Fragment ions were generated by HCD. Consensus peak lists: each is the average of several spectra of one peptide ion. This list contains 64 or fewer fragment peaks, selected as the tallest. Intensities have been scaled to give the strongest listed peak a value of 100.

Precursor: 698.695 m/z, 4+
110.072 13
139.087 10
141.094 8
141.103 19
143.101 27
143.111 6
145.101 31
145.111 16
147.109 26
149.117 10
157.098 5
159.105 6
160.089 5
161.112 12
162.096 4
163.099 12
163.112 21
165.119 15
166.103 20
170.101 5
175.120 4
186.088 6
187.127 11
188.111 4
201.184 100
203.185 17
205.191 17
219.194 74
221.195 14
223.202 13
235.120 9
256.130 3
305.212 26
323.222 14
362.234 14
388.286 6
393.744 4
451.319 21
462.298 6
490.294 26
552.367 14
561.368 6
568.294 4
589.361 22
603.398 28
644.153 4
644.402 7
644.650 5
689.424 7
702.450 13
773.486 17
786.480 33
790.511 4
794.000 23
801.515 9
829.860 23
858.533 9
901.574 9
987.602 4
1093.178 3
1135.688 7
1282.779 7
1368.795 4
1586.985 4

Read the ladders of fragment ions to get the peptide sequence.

At charge 4+, a precursor m/z of 698.695 gives a neutral mass of 2790.751 Da.

y ions in order from the C-terminus, measured from water plus a proton (19.018):
y1 451.319: +432.301 = K(+304.21)
y2 552.367: +101.048 = T
y3 689.424: +137.057 = H
y4 786.480: +97.056 = P
y(n) 1586.985: +800.505 = an unassigned stretch
Subtract the last y ion from the whole peptide (MH+): 1204.77 = an unassigned stretch

b ions read from the N-terminal end; the starting point is a proton (1.007):
b1 362.234: +361.227 = G with the terminal +304.21
b2 490.294: +128.060 = Q
b3 589.361: +99.067 = V
b4 702.450: +113.089 = L/I
b5 773.486: +71.036 = A

Between the cleavages of b 773.486 and y 1586.985, by the precursor mass: 432.29 = K(+304.21)

What the steps support is (itraq8)-GQVLAK(itraq8){800.505}PHTK(itraq8); they leave the rest open. Each L may be isoleucine.

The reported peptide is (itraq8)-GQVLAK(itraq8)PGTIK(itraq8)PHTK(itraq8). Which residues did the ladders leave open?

- PGTIK(itraq8): calculated 800.506, observed 800.505
The peptide's calculated mass is 2790.752 Da.

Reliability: confident, 99%
Annotation: 451.32 [y1] | 552.37 [y2] | 689.42 [y3] | 786.48 [y4] | 393.74 [y4^2] | 1586.99 [y9] | 794.00 [y9^2] | 362.23 [b1] | 490.29 [b2] | 589.36 [b3] | 702.45 [b4] | 773.49 [b5] | 603.40 [b6^2] | 462.30 [a2] | 561.37 [a3] | 256.13 [internal PGT] | 801.52 [internal PGTIK(itraq8)] | 110.07 [H immonium] | 305.21 [whole tag]